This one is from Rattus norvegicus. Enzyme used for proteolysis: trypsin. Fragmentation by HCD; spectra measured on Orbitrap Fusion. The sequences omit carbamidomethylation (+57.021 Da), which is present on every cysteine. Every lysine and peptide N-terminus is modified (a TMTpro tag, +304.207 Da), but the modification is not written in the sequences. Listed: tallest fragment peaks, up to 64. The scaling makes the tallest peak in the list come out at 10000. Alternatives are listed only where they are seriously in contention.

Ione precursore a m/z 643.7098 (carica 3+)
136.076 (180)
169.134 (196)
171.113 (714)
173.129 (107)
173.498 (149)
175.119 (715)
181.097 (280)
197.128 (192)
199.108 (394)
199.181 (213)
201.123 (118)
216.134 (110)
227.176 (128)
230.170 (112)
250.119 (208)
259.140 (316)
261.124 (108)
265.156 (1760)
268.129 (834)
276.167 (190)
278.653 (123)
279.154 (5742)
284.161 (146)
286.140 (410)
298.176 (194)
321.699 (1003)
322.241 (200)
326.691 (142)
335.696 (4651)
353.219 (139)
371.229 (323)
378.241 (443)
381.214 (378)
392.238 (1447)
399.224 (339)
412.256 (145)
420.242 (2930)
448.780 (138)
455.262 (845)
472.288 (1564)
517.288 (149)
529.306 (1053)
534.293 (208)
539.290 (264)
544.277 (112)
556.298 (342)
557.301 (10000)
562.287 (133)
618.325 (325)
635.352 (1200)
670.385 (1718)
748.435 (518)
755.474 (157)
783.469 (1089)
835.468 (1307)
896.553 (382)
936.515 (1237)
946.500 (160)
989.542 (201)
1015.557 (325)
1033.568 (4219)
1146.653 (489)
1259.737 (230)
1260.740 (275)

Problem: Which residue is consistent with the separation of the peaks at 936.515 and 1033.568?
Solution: A residue mass of 97.053, that of proline (P), matches the observed gap of 97.053.

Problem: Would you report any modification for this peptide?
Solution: Modifications to report: none.

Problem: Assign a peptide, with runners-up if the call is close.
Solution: {"DHILLPTSIYPVTR": "99%"}

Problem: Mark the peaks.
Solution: 557.301 = b2 | 279.154 = b2 2+ | 335.696 = b3 2+ | 1033.568 = y9 | 420.242 = b1 | 670.385 = b3 | 472.288 = y4 | 392.238 = b4 2+ | 835.468 = y7 | 936.515 = y8 | 635.352 = y5 | 783.469 = b4 | 529.306 = a2 | 455.262 = y4-NH3 | 268.129 = PTS-H2O internal | 175.119 = y1 | 171.113 = PT-CO internal | 748.435 = y6 | 1146.653 = y10 | 286.140 = PTS internal | 199.108 = PT internal | 896.553 = b5 | 399.224 = LPTS internal | 618.325 = y5-NH3 | 1015.557 = y9-H2O | 259.140 = y2-NH3 | 181.097 = PT-H2O internal | 1260.740 = y11 13C | 539.290 = b2-H2O | 1259.737 = y11 | 199.181 = IL-CO internal | 169.134 = PV-CO internal | 298.176 = PVT internal | 197.128 = PV internal | 276.167 = y2 | 136.076 = imm(Y) | 755.474 = a4 | 517.288 = y9 2+ | 326.691 = b3-H2O 2+ | 448.780 = b5 2+ | 562.287 = PTSIY internal | 227.176 = IL internal | 201.123 = SI internal | 261.124 = YP internal | 173.129 = SI-CO internal